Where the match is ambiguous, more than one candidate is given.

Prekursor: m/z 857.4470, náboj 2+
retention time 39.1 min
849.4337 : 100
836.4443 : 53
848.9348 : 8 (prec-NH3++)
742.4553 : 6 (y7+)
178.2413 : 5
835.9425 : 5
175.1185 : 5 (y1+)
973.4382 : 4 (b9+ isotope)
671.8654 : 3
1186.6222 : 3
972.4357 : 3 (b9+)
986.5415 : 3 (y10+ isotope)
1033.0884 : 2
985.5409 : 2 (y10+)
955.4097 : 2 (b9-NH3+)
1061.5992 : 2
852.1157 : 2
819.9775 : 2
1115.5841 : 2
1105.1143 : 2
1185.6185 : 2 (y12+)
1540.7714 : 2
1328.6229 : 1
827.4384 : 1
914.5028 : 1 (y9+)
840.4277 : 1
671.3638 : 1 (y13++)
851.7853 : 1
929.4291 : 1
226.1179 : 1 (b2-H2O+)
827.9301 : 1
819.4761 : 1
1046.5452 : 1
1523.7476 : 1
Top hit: [Carbamyl]-SLERAEAGDNLGALVR
ID confidence: about even, 40%
Could also be: something else (about even, 60%)
Observed mass: 1712.879 Da

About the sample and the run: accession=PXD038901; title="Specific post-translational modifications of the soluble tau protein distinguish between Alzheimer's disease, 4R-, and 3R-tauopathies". The biological source of the sample is Homo sapiens. Cleavage enzyme: trypsin. Spectra were acquired by HCD fragmentation; the instrument was Orbitrap Fusion Lumos.